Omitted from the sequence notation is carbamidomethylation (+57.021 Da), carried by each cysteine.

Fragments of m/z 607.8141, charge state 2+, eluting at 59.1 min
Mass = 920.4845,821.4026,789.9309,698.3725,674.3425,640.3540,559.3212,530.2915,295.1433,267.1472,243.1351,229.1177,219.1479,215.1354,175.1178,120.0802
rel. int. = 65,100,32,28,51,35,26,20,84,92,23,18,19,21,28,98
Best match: FFVFDALEAR
Est. probability: 0.99
Modifications: none | Elemental formula: C59H83N13O15 | Monoisotopic mass: 1213.6132 Da | Error: +0.4 ppm | Cleavages seen: 5 of 9 | Protein: PH domain-containing protein (CELE_F22G12.5, A0A0K3AR51) | Residues: 501-510 | Precursor neutral mass: 1213.614 Da | Order not fixed by the main ion series: A6-A9
Annotation: 821.4026: y7, 120.0802: immonium F, 267.1472: a2, 295.1433: b2, 920.4845: y8, 674.3425: y6, 175.1178: y1, 559.3212: y5, 243.1351: internal LE

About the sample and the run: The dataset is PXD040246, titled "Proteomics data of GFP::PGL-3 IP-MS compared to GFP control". The sample under study is from Caenorhabditis elegans. The enzyme used for digestion was trypsin. Fragment spectra were generated by HCD and measured on Orbitrap Exploris 480.